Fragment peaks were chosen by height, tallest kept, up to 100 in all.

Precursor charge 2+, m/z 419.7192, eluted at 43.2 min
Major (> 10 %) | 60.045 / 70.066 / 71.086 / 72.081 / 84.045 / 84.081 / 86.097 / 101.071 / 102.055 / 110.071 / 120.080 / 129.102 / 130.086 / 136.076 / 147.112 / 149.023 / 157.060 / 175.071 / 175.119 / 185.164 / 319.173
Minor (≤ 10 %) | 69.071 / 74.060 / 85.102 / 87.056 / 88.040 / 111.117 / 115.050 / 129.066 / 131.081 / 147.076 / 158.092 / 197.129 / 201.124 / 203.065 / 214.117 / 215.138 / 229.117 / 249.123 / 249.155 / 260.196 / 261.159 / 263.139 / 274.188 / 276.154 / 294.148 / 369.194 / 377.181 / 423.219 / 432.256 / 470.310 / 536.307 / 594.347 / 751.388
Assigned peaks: 147.11 = y1 | 276.15 = y2 | 423.22 = y3 | 536.31 = y4 | 751.39 = y6 | 175.07 = b2 | 129.10 = y1-H2O | 130.09 = y1-NH3 | 157.06 = b2-H2O | 60.05 = a1 | 147.08 = a2 | 84.05 = immonium E-H2O | 84.08 = immonium K-NH3 | 86.10 = immonium L/I | 101.07 = immonium Q | 102.06 = immonium E | 120.08 = immonium F
Proposed peptides:
- SSQIFEK (confidence 95%)
Modifications: none
Error: +0.7 ppm
Matched intensity: 57%
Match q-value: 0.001
From protein: Cell division control protein 25 (CDC25, P04821)
Residues: 825-831
Protein's organism: Saccharomyces cerevisiae
Neutral mass: 837.424 Da
Residues whose order the peaks leave open: none

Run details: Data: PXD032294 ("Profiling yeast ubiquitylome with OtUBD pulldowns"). The biological source of the sample is Saccharomyces cerevisiae. Sample details: material: whole cell lysate, affinity pulldown eluate; medium: YPD; time: mid-exponential phase. The proteins were cleaved with trypsin. MS used: Q Exactive.